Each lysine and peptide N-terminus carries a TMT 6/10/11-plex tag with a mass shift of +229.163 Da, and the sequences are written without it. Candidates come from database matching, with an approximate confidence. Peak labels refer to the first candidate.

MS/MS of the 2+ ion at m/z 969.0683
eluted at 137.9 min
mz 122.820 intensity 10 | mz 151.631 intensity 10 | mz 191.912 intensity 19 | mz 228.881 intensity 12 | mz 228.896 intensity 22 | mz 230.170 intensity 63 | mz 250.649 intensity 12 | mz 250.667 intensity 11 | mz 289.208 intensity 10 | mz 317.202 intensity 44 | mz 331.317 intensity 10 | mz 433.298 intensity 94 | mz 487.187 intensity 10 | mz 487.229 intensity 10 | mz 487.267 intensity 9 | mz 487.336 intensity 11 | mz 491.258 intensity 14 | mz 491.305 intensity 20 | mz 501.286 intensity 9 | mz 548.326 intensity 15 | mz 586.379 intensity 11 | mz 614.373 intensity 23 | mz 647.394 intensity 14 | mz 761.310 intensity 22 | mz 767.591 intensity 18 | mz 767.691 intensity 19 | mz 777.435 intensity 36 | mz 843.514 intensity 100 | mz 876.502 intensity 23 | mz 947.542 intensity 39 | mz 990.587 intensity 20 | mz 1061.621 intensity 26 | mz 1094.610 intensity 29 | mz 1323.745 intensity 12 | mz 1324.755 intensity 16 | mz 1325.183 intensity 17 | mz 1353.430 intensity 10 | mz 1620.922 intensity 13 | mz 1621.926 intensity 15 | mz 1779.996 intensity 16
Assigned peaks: {"y6": 843.514, "y2": 433.298, "intact tag": 230.170, "b1": 317.202, "b7": 947.542, "b5": 777.435, "b8": 1094.610, "y8": 1061.621, "b6": 876.502, "b4": 614.373, "y7": 990.587, "y10 13C": 1324.755, "y3": 548.326, "y13 13C": 1621.926, "y4": 647.394, "y13": 1620.922, "y10": 1323.745, "a4": 586.379, "a1": 289.208, "b3": 501.286}
Matches:
- SPSIYVAFPVVDGK [0.99]
Formula: C86[13C]8H147N17[15N]2O24; Explained intensity: 68%; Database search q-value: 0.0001; Taxon: Lacticaseibacillus rhamnosus; Measured neutral mass: 1936.122 Da

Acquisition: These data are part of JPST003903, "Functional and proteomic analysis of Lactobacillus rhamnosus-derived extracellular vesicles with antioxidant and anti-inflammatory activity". Source species: Lacticaseibacillus rhamnosus. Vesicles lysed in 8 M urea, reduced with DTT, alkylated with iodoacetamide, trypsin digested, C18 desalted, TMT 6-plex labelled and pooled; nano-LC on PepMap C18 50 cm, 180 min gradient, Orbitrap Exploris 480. The digesting enzyme was trypsin. Fragmentation technique: HCD.